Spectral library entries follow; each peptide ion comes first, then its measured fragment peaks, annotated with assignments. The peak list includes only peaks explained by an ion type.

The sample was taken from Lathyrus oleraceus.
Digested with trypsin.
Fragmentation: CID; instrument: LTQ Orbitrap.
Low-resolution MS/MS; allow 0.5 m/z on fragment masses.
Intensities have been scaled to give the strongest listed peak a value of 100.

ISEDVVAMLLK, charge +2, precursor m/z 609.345
201.0: I = 9 [b2+]
260.2: I = 6 [y2+]
312.3: I = 4 [b3-H2O+]
373.3: I = 18 [y3+]
427.1: I = 3 [b4-H2O+]
445.1: I = 10 [b4+]
504.3: I = 37 [y4+]
526.3: I = 14 [b5-H2O+]
544.2: I = 31 [b5+]
552.8: I = 4 [y10++]
575.4: I = 55 [y5+]
576.3: I = 7 [y5+ M+1]
600.4: I = 35 [precursor-H2O++]
625.4: I = 7 [b6-H2O+]
643.3: I = 16 [b6+]
674.4: I = 100 [y6+]
675.5: I = 10 [y6+ M+1]
686.3: I = 3 [a7+]
696.3: I = 10 [b7-H2O+]
714.3: I = 22 [b7+]
773.5: I = 25 [y7+]
774.4: I = 4 [y7+ M+1]
827.4: I = 9 [b8-H2O+]
845.3: I = 10 [b8+]
888.5: I = 32 [y8+]
889.5: I = 5 [y8+ M+1]
940.3: I = 6 [b9-H2O+]
958.3: I = 17 [b9+]
959.4: I = 3 [b9+ M+1]
1017.5: I = 73 [y9+]
1018.5: I = 11 [y9+ M+1]
1071.4: I = 15 [b10+]
1072.5: I = 3 [b10+ M+1]
1086.6: I = 3 [y10-H2O+]
1104.5: I = 30 [y10+]
1105.6: I = 6 [y10+ M+1]
Reliability: 99%

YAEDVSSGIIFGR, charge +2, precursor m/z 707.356
232.1: I = 8 [y2+]
235.1: I = 4 [b2+]
379.2: I = 34 [y3+]
479.2: I = 9 [b4+]
492.3: I = 52 [y4+]
493.3: I = 4 [y4+ M+1]
550.2: I = 9 [a5+]
560.2: I = 10 [b5-H2O+]
578.2: I = 27 [b5+]
590.4: I = 4 [y11++]
605.4: I = 9 [y5+]
662.4: I = 32 [y6+]
663.4: I = 6 [y6+ M+1]
665.3: I = 9 [b6+]
734.2: I = 6 [b7-H2O+]
749.4: I = 31 [y7+]
750.5: I = 5 [y7+ M+1]
752.4: I = 6 [b7+]
809.3: I = 4 [b8+]
836.4: I = 100 [y8+]
837.5: I = 16 [y8+ M+1]
904.4: I = 7 [b9-H2O+]
922.3: I = 27 [b9+]
935.5: I = 17 [y9+]
936.6: I = 5 [y9+ M+1]
1017.4: I = 5 [b10-H2O+]
1035.4: I = 22 [b10+]
1036.5: I = 4 [b10+ M+1]
1050.5: I = 17 [y10+]
1179.6: I = 12 [y11+]
1182.4: I = 14 [b11+]
Reliability: 99%

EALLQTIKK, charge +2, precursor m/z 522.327
422.5: I = 4 [y7++]
458.0: I = 3 [y8++]
489.4: I = 2 [y4+]
513.5: I = 100 [precursor-H2O++]
617.4: I = 3 [y5+]
618.5: I = 1 [y5+ M+1]
730.5: I = 4 [y6+]
731.4: I = 1 [y6+ M+1]
Reliability: 99%

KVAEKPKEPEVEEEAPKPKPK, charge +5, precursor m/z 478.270
455.8: I = 21 [b8++ or b12+++]
469.4: I = 15 [y4+]
577.0: I = 100 [y10++]
626.6: I = 60 [y11++]
Reliability: 90%

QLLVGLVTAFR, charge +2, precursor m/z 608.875
242.1: I = 2 [b2+]
322.2: I = 3 [y2+]
338.2: I = 2 [b3-NH3+]
355.2: I = 4 [b3+]
393.4: I = 4 [y3+]
437.2: I = 3 [b4-NH3+]
454.3: I = 3 [b4+]
494.2: I = 23 [y4+]
495.3: I = 2 [y4+ M+1]
593.4: I = 18 [y5+]
599.9: I = 100 [precursor-H2O++]
706.3: I = 8 [y6+]
723.4: I = 2 [b7+]
763.4: I = 26 [y7+]
764.6: I = 1 [y7+ M+1]
807.4: I = 1 [b8-NH3+]
824.5: I = 1 [b8+]
862.5: I = 9 [y8+]
975.5: I = 8 [y9+]
Reliability: 99%